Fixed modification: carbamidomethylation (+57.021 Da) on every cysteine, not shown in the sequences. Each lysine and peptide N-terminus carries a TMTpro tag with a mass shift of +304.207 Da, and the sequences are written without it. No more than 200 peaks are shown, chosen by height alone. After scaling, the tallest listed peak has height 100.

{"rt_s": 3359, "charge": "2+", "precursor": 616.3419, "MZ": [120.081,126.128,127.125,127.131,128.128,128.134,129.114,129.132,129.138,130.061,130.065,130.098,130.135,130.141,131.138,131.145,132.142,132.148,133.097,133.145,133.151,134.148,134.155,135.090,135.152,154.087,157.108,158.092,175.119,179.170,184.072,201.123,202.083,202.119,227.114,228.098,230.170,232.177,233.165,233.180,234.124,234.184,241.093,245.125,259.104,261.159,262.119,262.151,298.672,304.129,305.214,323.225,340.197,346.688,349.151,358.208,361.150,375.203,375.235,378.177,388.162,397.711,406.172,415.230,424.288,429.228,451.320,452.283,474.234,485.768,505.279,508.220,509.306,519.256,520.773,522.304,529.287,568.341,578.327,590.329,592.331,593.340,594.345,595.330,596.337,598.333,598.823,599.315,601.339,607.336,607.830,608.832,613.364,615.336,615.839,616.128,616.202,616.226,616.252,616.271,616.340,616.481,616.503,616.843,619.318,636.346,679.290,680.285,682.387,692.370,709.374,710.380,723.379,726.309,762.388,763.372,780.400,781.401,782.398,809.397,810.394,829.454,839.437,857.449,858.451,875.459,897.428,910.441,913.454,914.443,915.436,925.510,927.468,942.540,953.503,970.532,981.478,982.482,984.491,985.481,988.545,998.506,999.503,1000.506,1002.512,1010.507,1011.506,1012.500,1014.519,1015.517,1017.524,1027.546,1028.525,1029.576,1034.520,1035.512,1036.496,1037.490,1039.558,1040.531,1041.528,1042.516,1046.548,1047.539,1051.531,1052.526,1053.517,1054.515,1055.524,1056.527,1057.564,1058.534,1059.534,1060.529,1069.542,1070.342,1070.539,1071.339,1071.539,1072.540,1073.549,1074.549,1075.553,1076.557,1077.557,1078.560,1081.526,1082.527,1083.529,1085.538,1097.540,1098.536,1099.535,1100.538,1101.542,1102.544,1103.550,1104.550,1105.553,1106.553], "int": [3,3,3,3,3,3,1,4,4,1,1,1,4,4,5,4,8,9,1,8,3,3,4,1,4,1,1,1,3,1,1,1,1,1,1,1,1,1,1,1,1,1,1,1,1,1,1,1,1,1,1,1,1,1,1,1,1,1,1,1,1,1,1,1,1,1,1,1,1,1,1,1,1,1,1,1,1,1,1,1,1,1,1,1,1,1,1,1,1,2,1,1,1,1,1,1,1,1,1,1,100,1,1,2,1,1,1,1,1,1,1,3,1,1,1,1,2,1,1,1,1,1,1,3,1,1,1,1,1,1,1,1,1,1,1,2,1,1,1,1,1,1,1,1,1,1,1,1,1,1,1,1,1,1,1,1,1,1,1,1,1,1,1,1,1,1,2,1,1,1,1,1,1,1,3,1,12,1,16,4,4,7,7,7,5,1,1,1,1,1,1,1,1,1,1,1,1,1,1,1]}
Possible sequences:
1) FGSNFLSR (very strong)
Elemental formula: C50[13C]7H87N13[15N]2O15 | Calculated mass: 1230.6682 Da | Protein: Arf-GAP with SH3 domain, ANK repeat and PH domain-containing protein 1 (Asap1, Q9QWY8) | Protein's organism: Mus musculus
Labelled peaks:
120.081 imm. F
126.128 reporter
127.125 reporter
127.131 reporter
128.128 reporter
128.134 reporter
129.114 imm. R
129.132 reporter
129.138 reporter
130.135 reporter
130.141 reporter
131.138 reporter
131.145 reporter
132.142 reporter
132.148 reporter
133.145 reporter
133.151 reporter
134.148 reporter
134.155 reporter
135.152 reporter
157.108 y1-18
158.092 y1-17
175.119 y1
241.093 int. GSN-18
245.125 y2-17
259.104 int. GSN
262.151 y2
305.214 intact tag
349.151 int. SNF
358.208 y3-17
375.203 int. NFL
375.235 y3
406.172 int. GSNF
424.288 a1
452.283 b1
505.279 y4-17
509.306 b2
522.304 y4
568.341 a3
578.327 b3-18
596.337 b3
607.336 precursor-18(2+)
607.830 precursor-17(2+)
616.340 precursor(2+)
616.843 precursor(2+) M+1
619.318 y5-17
636.346 y5
682.387 a4
692.370 b4-18
710.380 b4
723.379 y6
762.388 y7-18
763.372 y7-17
780.400 y7
781.401 y7 M+1
782.398 y7 M+2
829.454 a5
839.437 b5-18
857.449 b5
858.451 b5 M+1
942.540 a6
953.503 b6-17
970.532 b6
1029.576 a7
1039.558 b7-18
1040.531 b7-17
1041.528 b7-17 M+1
1057.564 b7

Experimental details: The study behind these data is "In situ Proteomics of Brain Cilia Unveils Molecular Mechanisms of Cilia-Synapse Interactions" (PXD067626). Sample from Mus musculus. Recorded for this sample: extract: streptavidin-enriched biotinylated proteins; fraction: fraction 11. Proteins were proteolysed with trypsin. Fragmentation by HCD.